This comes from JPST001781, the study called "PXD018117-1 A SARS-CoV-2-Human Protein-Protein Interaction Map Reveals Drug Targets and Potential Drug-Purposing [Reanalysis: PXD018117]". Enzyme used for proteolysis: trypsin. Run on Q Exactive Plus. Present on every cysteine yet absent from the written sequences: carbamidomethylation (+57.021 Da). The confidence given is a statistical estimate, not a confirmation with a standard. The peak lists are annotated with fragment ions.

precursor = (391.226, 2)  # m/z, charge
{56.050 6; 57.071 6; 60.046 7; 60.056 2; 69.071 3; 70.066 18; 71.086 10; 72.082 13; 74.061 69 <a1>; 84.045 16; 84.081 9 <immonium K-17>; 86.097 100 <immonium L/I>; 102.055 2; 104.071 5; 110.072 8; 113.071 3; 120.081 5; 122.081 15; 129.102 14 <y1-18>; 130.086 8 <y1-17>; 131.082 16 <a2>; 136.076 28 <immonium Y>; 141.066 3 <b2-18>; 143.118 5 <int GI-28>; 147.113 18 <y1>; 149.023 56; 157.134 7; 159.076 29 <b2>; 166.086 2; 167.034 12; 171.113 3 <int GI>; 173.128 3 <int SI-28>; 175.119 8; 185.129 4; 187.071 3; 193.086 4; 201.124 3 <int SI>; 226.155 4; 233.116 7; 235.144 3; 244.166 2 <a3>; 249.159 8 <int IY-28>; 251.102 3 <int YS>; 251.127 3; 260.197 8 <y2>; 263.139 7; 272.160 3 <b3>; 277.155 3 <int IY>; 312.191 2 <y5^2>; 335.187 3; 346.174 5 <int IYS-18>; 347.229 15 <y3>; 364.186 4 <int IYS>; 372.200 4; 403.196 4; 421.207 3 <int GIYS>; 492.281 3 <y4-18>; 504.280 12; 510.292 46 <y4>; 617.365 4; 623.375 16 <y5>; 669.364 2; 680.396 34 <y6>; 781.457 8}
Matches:
  TGIYSIK - firm
Mods: none | Chemical formula: C36H60N8O11 | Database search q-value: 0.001 | Residues the ladder does not order: none